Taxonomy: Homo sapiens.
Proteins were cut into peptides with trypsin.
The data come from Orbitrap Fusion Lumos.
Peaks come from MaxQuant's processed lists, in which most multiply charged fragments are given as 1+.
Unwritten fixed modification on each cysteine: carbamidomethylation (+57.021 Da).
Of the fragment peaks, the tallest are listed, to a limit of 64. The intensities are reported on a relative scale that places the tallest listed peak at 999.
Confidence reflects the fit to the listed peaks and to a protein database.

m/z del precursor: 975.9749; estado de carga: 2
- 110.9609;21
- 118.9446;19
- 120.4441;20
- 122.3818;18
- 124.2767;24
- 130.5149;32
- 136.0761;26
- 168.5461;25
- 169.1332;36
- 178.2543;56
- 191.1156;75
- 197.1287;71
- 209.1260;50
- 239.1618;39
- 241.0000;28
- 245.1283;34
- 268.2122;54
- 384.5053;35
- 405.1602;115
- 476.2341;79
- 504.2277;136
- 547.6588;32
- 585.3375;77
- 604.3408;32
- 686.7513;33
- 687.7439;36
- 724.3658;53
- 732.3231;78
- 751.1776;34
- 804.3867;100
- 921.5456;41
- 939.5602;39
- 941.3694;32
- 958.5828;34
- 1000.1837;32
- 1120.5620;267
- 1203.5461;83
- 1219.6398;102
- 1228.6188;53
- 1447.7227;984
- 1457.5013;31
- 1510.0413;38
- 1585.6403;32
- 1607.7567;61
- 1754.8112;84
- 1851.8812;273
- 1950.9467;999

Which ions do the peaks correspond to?
136.0761 → immonium Y
169.1332 → a2
197.1287 → b2
245.1283 → internal PF
268.2122 → y2
405.1602 → internal PFC
476.2341 → a4
504.2277 → b4
585.3375 → y5
724.3658 → y13^2
732.3231 → b6
804.3867 → y14^2
1120.5620 → y10
1203.5461 → b11
1219.6398 → y11
1447.7227 → y13
1607.7567 → y14
1754.8112 → y15
1851.8812 → y16
1950.9467 → prec

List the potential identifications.
VPFCPMVGSEVYSTEIK[Label:13C(6)15N(2)]
Posterior probability: 99%

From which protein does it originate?
RuvB-like 1 (RUVBL1, Q9Y265), residues 91 to 107.